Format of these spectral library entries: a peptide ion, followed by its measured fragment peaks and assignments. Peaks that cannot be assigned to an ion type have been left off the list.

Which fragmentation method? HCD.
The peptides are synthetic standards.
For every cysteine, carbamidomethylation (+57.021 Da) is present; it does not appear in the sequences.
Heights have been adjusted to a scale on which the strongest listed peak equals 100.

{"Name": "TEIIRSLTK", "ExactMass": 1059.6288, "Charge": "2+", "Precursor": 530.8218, "moz": [129.1024, 130.0864, 147.1130, 203.1026, 230.1503, 231.0975, 248.1605, 344.1816, 415.7764, 448.2752, 471.2935, 480.2971, 521.8165, 587.3518, 604.3787, 613.3675, 699.4502, 717.4619, 812.5350, 830.5457, 886.5375, 896.5207, 914.5302, 959.5873], "i": [35, 32, 38, 100, 9, 97, 28, 11, 23, 7, 8, 14, 8, 6, 24, 9, 8, 60, 12, 95, 16, 11, 15, 17], "label": ["y1-H2O", "y1-NH3", "y1", "a2", "y2-H2O", "b2", "y2", "b3", "y7^2", "y4", "y8-H2O^2", "y8^2", "precursor-H2O^2", "y5-NH3", "y5", "b5", "y6-H2O", "y6", "y7-H2O", "y7", "a8", "b8-H2O", "b8", "y8"]}
ID confidence: 99%

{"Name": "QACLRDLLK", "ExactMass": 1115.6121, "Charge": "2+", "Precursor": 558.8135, "moz": [129.1024, 130.0865, 133.0431, 147.1130, 172.1081, 182.0924, 260.1966, 343.1079, 363.6714, 364.1672, 373.2816, 420.2137, 476.7559, 485.7603, 549.8079, 550.3040, 727.3193, 744.3441, 757.4947, 829.4369, 839.4210, 840.4047, 857.4310, 917.5250, 942.5214, 953.4890, 970.5157, 988.5599], "i": [99, 75, 15, 100, 22, 14, 31, 25, 46, 24, 15, 24, 12, 17, 63, 77, 93, 42, 14, 18, 12, 52, 30, 55, 30, 28, 29, 29], "label": ["y1-H2O", "y1-NH3", "immonium C(cam)", "y1", "a2", "b2-H2O", "y2", "b3-NH3", "b6-H2O^2", "b6-NH3^2", "y3", "b7-H2O^2", "b8-H2O^2", "b8^2", "precursor-H2O^2", "precursor-NH3^2", "b6-NH3", "b6", "y6", "a7", "b7-H2O", "b7-NH3", "b7", "y7", "a8", "b8-NH3", "b8", "y8"]}
ID confidence: 99%

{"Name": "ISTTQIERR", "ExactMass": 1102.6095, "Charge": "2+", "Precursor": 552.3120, "moz": [112.0871, 173.1286, 175.1194, 183.1130, 201.1233, 230.1134, 284.1611, 313.2102, 314.1928, 331.2201, 385.2081, 401.7299, 443.2387, 452.2547, 460.2634, 486.7644, 495.7702, 531.2750, 543.3081, 556.3210, 573.3519, 684.3798, 701.4042, 785.4272, 802.4541, 886.4758, 903.5010, 929.4999, 973.5074, 990.5312], "i": [21, 34, 100, 12, 31, 11, 21, 15, 16, 62, 12, 20, 28, 37, 9, 10, 74, 13, 63, 31, 11, 31, 11, 32, 11, 36, 10, 20, 62, 15], "label": ["immonium R-NH3", "a2", "y1", "b2-H2O", "b2", "internal TQ", "b3-H2O", "y2-H2O", "y2-NH3", "y2", "b4-H2O", "y6^2", "y3-NH3", "y7^2", "y3", "y8-H2O^2", "y8^2", "b5", "precursor-H2O^2", "y4-NH3", "y4", "y5-NH3", "y5", "y6-NH3", "y6", "y7-NH3", "y7", "b8", "y8-NH3", "y8"]}
ID confidence: 99%

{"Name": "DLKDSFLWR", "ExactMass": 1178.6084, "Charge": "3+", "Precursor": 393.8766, "moz": [120.0809, 175.1190, 201.1234, 237.6447, 331.1623, 344.1719, 357.2091, 361.1982, 472.2396, 474.2824, 478.2257, 541.2611, 559.2715, 688.3332, 706.3409], "i": [45, 30, 21, 6, 9, 8, 12, 100, 9, 67, 10, 7, 21, 7, 17], "label": ["immonium F", "y1", "a2", "y3^2", "internal KDS", "y2-NH3", "b3", "y2", "b4", "y3", "internal KDSF", "b5-H2O", "b5", "b6-H2O", "b6"]}
ID confidence: 99%